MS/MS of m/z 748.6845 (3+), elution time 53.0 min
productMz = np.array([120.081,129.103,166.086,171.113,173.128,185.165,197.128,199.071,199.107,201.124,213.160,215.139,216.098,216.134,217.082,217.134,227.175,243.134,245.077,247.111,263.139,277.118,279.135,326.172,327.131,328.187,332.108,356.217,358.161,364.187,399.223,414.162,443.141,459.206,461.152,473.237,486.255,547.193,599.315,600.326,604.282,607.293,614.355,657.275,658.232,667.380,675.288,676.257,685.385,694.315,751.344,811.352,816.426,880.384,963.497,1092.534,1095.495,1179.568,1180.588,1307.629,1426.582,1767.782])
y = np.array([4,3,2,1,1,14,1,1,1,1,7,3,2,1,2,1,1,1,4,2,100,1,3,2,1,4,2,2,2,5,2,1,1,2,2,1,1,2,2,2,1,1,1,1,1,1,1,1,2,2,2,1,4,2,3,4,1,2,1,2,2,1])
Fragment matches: [(120.081, "F immonium"), (166.086, "y1+"), (171.113, "internal TP-CO"), (185.165, "a2+"), (197.128, "internal LT-H2O"), (199.071, "internal ES-H2O"), (199.107, "internal TP"), (213.160, "b2+"), (215.139, "internal LT"), (216.098, "internal SQ"), (216.134, "internal SK"), (217.082, "internal ES"), (243.134, "internal EL"), (245.077, "internal ED"), (263.139, "y2+"), (277.118, "internal FE"), (328.187, "b3+"), (332.108, "internal SED"), (358.161, "internal DEL"), (364.187, "y3+"), (399.223, "b4+"), (459.206, "internal DELT"), (461.152, "internal SEDE"), (486.255, "b5+"), (614.355, "b6+"), (667.380, "b7-H2O+"), (685.385, "b7+"), (811.352, "b15-NH3++"), (816.426, "b8+"), (963.497, "b9+"), (1092.534, "b10+"), (1179.568, "b11+"), (1307.629, "b12+"), (1767.782, "b16+")]
Best hit: LVDASKAMFESQSEDELTPF, probability 0.99
Molecular formula: C98H150N22O36S; Calculated monoisotopic mass: 2243.0304 Da; Explained intensity: 82%; Bond coverage: 15 of 19; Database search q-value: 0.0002; Measured neutral mass: 2243.032 Da

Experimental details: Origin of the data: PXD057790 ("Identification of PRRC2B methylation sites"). The origin of the sample is Homo sapiens. Anti-HA immunoprecipitation from HEK 293T cells; S-trap digestion with chymotrypsin, reduction and alkylation, Oasis HLB cleanup; nanoAcquity nanoLC on Q Exactive Plus, DDA Top10; Proteome Discoverer search for arginine methylation. Sample conditions: strain: HEK 293T; extract: chymotrypsin digest. Digested with chymotrypsin. How were the ions fragmented? By HCD.